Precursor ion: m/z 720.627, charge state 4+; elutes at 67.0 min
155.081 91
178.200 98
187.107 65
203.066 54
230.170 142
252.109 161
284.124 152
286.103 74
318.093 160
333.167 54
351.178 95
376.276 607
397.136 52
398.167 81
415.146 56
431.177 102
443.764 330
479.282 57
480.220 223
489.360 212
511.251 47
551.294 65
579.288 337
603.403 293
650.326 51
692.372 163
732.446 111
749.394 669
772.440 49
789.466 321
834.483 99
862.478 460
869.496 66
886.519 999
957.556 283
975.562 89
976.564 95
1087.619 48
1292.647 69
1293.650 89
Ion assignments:
- int PG, 155.081
- int SV, 187.107
- int SD, 203.066
- whole tag, 230.170
- b2, 252.109
- int PGE, 284.124
- int SDD, 318.093
- b3-18, 333.167
- b3, 351.178
- y1, 376.276
- int PGEN, 398.167
- int LSDD, 431.177
- y6(2+), 443.764
- y7(2+), 479.282
- b4, 480.220
- y2, 489.360
- int PGENL, 511.251
- a5, 551.294
- b5, 579.288
- y3, 603.403
- b6, 692.372
- y4, 732.446
- b7, 749.394
- y5-17, 772.440
- y5, 789.466
- a8, 834.483
- b8, 862.478
- y6-17, 869.496
- y6, 886.519
- y7, 957.556
- b9, 975.562
- b9 isotope, 976.564
- b12, 1292.647
- b12 isotope, 1293.650
Candidate sequences:
1. HNVEVLGILSDDVETDSVAPGENLK[TMT6plex] (prob. 0.99)
PTMs: a TMT 6/10/11-plex tag on K25
Calculated mass: 2878.4763 Da
Bond coverage: 16 of 24
Organism: Mus musculus

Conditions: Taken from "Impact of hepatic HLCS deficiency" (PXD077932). Taxon: Mus musculus. Cleaved with trypsin. Recorded with HCD fragmentation (instrument: Orbitrap Fusion Lumos).